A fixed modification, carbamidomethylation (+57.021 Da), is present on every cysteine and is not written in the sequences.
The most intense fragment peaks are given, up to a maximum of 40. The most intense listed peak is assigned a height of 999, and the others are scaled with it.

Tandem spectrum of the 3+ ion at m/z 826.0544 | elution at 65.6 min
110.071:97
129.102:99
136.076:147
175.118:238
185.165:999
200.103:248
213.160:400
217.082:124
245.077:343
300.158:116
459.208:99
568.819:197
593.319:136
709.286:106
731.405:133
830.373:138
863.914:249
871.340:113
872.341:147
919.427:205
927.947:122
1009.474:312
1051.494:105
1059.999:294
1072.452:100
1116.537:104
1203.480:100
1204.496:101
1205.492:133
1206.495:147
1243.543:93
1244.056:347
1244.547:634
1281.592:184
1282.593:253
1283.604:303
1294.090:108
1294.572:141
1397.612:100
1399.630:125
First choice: N[+0.9840]ELTYQMEQDHNLQSVLQER (fairly confident, 85%)
Molecular formula: C103H162N30O39S; Theoretical neutral mass: 2475.1336 Da; Mass error: +3.1 ppm; Intensity explained: 32%; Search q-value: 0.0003; Neutral mass: 2475.141 Da; Order not shown by the fragments: N1-E2, M7-Q14, S15-E19
Peak identities: {"y1": 175.118, "y6": 731.405, "y14(2+)": 863.914, "y15(2+)": 927.947, "y16(2+)": 1009.474, "y17(2+)": 1059.999, "y18(2+)": 1116.537, "b2": 245.077, "b4": 459.208, "y15-NH3(2+)": 919.427, "y17-NH3(2+)": 1051.494, "a2": 217.082, "Imm-H": 110.071, "Imm-Y": 136.076}

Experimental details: The analysed material came from Mus musculus. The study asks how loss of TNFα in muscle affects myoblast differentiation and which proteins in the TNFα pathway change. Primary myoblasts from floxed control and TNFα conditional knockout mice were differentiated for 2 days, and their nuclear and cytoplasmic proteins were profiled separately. Conditions of this sample: material: primary myoblasts; genotype: floxed control (Tnf flox); time: 2 days differentiation; extract: nuclear protein fraction. Digestion protease: trypsin. Peptides were fragmented with HCD and the spectra were recorded on Orbitrap Exploris 480.